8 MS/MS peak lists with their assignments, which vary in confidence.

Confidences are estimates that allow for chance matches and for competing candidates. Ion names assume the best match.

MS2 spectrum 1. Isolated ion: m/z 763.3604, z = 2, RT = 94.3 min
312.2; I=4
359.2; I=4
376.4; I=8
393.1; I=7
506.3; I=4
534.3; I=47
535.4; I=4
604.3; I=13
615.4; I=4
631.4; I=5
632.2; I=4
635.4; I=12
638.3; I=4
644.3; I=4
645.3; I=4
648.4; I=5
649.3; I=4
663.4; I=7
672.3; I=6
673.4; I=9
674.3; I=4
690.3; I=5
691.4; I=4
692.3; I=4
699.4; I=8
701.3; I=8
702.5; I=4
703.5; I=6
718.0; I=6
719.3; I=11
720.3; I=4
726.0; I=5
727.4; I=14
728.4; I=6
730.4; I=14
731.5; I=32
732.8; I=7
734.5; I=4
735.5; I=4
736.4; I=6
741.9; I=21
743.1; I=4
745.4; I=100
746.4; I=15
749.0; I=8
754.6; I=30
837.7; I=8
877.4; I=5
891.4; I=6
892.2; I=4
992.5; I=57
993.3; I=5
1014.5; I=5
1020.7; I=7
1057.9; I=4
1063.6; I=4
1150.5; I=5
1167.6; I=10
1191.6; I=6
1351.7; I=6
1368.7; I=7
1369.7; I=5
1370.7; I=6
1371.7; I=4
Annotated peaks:
y6-NH3: 745.4
b6: 992.5
y4: 534.3
parent-H2O^2: 754.6
b3: 635.4
y9: 1167.6
y7: 891.4
b8: 1191.6
a4: 736.4
b9: 1351.7
y9-NH3: 1150.5
b5: 877.4
y7 13C: 892.2
b7: 1063.6
b1: 359.2
b2: 506.3
y4 13C: 535.4
Assignment: (+229.16)-EFEELDAQC(+57.02)R [0.99]
Theoretical neutral mass: 1524.7081 Da; Measured neutral mass: 1524.706 Da

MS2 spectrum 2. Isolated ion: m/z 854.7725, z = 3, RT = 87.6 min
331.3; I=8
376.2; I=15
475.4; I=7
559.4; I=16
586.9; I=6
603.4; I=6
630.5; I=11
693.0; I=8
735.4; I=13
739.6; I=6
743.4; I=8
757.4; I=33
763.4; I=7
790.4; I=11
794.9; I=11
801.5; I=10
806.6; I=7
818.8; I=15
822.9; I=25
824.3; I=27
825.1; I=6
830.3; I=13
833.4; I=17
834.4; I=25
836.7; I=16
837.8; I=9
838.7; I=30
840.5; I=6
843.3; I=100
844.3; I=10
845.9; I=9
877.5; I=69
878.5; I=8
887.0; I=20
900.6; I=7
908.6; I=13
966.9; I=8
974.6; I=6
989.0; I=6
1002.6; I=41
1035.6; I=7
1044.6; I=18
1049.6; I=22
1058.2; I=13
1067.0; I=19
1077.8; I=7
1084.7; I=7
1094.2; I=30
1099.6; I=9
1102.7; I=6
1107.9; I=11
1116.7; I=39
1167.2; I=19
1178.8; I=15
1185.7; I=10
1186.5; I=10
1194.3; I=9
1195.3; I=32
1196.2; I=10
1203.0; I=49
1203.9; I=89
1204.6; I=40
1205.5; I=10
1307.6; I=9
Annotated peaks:
b13^2: 843.3
y5: 877.5
y15^2: 1002.6
y17^2: 1116.7
b11^2: 757.4
y12^2: 838.7
b17^2: 1094.2
b13-H2O^2: 834.4
y7: 1049.6
y13^2: 887.0
y16^2: 1067.0
b16^2: 1044.6
b3: 559.4
y1: 376.2
y8: 1178.8
y16-H2O^2: 1058.2
b5: 790.4
b4: 630.5
y9: 1307.6
b8: 1099.6
y14^2: 966.9
y5 13C: 878.5
b10^2: 693.0
b1: 331.3
b14^2: 900.6
b16-H2O^2: 1035.6
y4: 763.4
y2: 475.4
y3: 603.4
y6-H2O: 974.6
Assignment: (+229.16)-TVEAC(+57.02)PVIREEGDNC(+57.02)QVK(+229.16) [0.99]
Theoretical neutral mass: 2561.2984 Da; Measured neutral mass: 2561.296 Da

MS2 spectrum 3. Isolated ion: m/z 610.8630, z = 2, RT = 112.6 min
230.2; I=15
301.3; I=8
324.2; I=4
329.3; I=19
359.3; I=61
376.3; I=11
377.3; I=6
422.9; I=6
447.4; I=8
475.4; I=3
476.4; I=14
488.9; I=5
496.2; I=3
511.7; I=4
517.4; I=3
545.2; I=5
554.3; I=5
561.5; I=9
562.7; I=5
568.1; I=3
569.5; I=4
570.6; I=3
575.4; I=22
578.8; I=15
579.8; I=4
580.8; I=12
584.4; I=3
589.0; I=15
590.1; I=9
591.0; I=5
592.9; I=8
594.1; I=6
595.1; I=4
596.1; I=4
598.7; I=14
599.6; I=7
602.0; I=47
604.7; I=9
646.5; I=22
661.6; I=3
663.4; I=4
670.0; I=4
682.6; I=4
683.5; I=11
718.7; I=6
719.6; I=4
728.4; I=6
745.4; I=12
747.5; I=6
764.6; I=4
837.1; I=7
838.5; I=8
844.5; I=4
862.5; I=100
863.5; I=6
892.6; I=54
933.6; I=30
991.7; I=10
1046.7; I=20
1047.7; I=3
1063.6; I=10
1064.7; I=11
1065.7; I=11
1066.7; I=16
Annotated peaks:
b6: 862.5
y3: 359.3
y8: 892.6
parent-H2O^2: 602.0
b7: 933.6
y6 or b4: 646.5
b3 or y5: 575.4
b8: 1046.7
b1: 329.3
b2: 476.4
y7: 745.4
a1: 301.3
b5: 747.5
b6 13C: 863.5
b6-H2O: 844.5
b8 13C: 1047.7
Assignment: (+229.16)-VFVATDAIR [0.99]
Theoretical neutral mass: 1219.7128 Da; Measured neutral mass: 1219.711 Da

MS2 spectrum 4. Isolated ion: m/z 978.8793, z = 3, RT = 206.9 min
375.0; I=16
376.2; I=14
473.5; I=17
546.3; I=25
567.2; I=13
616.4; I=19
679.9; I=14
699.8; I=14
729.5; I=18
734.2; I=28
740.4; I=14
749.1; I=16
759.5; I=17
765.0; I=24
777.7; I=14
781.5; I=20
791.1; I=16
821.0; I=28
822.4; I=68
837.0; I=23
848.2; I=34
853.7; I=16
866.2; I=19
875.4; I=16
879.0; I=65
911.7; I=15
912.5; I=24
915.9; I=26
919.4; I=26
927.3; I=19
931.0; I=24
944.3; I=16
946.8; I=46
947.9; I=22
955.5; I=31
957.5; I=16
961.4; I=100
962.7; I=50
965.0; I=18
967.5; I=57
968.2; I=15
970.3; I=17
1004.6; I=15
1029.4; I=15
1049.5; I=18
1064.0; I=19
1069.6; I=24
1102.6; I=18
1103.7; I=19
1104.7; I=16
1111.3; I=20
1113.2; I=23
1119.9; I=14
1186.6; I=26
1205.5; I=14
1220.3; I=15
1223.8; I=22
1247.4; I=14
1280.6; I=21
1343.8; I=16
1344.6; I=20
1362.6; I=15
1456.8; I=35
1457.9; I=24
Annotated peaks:
y16^2: 967.5
b12: 1456.8
b17^2: 955.5
b16^2: 919.4
y3: 546.3
b12 13C: 1457.9
b22^2: 1223.8
b19^2: 1102.6
b11: 1343.8
b13^2: 777.7
b6-H2O or y12^2: 740.4
Assignment: (+229.16)-GIETGAEDIDILPNGLAFFSVGLK(+229.16) [0.60]
Measured neutral mass: 2933.616 Da

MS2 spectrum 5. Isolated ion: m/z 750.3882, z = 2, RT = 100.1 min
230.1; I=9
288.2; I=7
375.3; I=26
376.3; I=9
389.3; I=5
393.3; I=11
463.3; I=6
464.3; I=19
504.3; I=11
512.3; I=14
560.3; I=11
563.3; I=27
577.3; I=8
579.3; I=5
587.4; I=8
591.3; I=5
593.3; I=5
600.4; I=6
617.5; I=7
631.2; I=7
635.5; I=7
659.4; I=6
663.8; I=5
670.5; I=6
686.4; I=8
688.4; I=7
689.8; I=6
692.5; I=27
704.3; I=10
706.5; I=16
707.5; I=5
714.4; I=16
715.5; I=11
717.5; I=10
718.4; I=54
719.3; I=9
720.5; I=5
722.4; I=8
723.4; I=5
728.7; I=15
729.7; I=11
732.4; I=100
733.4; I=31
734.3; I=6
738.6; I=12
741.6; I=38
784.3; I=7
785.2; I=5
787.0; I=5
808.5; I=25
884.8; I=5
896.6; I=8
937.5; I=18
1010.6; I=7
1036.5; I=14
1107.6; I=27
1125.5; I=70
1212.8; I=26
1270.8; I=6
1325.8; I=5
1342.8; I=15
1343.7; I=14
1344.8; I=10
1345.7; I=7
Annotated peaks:
b8: 1125.5
parent-H2O^2: 741.6
b4: 692.5
b3: 563.3
y10: 1107.6
y3: 375.3
y7: 808.5
b2: 464.3
y8: 937.5
y9: 1036.5
b1: 393.3
b6: 896.6
y5-NH3: 587.4
b7: 1010.6
y2: 288.2
b10: 1325.8
Assignment: (+229.16)-YAVEGFNDSLR [0.99]
Theoretical neutral mass: 1498.7619 Da; Measured neutral mass: 1498.762 Da

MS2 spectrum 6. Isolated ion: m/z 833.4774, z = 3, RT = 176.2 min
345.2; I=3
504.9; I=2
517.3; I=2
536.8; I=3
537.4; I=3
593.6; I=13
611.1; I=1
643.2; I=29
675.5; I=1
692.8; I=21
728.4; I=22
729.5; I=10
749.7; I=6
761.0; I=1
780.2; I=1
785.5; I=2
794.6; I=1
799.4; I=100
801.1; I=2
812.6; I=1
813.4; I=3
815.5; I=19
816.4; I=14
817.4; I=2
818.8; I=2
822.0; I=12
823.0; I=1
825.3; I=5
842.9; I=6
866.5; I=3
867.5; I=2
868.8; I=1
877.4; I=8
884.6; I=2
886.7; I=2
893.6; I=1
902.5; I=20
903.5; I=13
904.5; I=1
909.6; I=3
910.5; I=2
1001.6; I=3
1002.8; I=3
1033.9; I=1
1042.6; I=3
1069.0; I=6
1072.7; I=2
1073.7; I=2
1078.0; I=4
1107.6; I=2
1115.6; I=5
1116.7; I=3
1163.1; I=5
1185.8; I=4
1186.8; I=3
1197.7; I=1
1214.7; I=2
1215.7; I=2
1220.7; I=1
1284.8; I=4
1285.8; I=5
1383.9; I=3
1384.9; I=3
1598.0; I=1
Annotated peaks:
b13^2: 799.4
b10^2: 643.2
y7: 728.4
b11^2: 692.8
y9: 902.5
y8: 815.5
b9^2: 593.6
y9 13C: 903.5
y7 13C: 729.5
b12^2: 749.7
y11: 1115.6
b9: 1185.8
b10: 1284.8
y11 13C: 1116.7
b7: 909.6
y3: 345.2
b11 13C: 1384.9
b11: 1383.9
b9 13C: 1186.8
y10: 1001.6
b8: 1072.7
y12: 1214.7
b7 13C: 910.5
y12 13C: 1215.7
b6: 794.6
Assignment: (+229.16)-ILGPLADYLVVNVSSPNTAGLR [0.99]
Theoretical neutral mass: 2497.4107 Da; Measured neutral mass: 2497.410 Da

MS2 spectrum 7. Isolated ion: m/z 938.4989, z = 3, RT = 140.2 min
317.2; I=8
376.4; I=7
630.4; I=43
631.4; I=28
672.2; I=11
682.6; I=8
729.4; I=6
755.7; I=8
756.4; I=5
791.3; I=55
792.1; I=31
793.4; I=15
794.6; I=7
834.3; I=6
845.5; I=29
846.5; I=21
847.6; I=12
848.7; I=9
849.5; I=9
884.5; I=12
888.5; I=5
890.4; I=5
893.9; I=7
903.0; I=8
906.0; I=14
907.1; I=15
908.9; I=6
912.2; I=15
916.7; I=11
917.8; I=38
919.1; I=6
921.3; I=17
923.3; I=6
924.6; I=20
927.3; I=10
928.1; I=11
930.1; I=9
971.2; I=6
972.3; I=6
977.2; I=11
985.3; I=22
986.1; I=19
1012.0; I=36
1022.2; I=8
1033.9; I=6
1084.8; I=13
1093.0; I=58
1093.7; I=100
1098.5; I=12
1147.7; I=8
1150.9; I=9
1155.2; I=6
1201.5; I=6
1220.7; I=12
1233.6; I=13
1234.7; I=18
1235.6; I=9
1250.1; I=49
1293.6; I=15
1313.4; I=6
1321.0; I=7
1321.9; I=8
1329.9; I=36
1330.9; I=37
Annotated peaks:
y14^2: 1093.0
y9^2: 791.3
b4: 630.4
y5: 845.5
b13^2: 985.3
b5: 793.4
b9: 1233.6
y8^2: 755.7
b1: 317.2
y1: 376.4
b5 13C: 794.6
b6: 890.4
Assignment: (+229.16)-SPTDYPVEDAFC(+57.02)K(+229.16)PQLMK(+229.16) [0.99]
Theoretical neutral mass: 2812.4748 Da; Measured neutral mass: 2812.475 Da

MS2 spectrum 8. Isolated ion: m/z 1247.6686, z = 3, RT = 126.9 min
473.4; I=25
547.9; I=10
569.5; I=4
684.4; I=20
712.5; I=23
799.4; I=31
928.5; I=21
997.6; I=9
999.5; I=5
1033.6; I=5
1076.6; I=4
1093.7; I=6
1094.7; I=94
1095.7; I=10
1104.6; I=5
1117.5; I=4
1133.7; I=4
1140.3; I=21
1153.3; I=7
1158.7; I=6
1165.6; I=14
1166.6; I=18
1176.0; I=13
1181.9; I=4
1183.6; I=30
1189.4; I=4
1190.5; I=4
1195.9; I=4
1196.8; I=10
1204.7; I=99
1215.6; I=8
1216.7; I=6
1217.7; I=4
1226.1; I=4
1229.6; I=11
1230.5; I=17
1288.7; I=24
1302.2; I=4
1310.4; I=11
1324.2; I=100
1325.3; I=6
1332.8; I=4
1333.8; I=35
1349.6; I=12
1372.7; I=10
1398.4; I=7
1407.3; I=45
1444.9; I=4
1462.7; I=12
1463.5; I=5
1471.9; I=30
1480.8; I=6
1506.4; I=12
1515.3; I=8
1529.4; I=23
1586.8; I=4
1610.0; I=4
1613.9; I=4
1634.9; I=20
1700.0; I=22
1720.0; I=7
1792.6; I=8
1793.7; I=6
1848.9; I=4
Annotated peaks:
b25^2: 1324.2
b22^2: 1204.7
y9: 1094.7
y28^2: 1407.3
y12: 1333.8
b5: 799.4
y29^2: 1471.9
y2: 473.4
b24^2: 1288.7
y30^2: 1529.4
y5: 712.5
y33^2: 1700.0
b21^2: 1140.3
b6: 928.5
b4: 684.4
b32^2: 1634.9
y10 or a9: 1165.6
b29-H2O^2: 1506.4
b10: 1349.6
y13: 1462.7
y26^2: 1310.4
y24^2: 1196.8
y9^2: 547.9
b26^2: 1372.7
y9 13C: 1095.7
y8: 997.6
b29^2: 1515.3
y28-H2O^2: 1398.4
b18^2: 999.5
b3: 569.5
y13-H2O: 1444.9
y33^3: 1133.7
y9-H2O: 1076.6
Assignment: (+229.16)-LPEDDEPPARPPAPAGASPLAEPAAPPSTPAAPK(+229.16) [0.90]
Theoretical neutral mass: 3739.9827 Da; Measured neutral mass: 3739.984 Da

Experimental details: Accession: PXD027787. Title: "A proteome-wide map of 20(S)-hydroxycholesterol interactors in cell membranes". Sample origin: Mus musculus. The sample: strain: NIH3T3; material: cell lysate; extract: biotinylated 20(S)-hydroxycholesterol probe pulldown; method: TMT6plex labelling, real-time search. Protease: trypsin. Fragmentation was done with CID. Expect fragment mass errors of up to 0.5 m/z.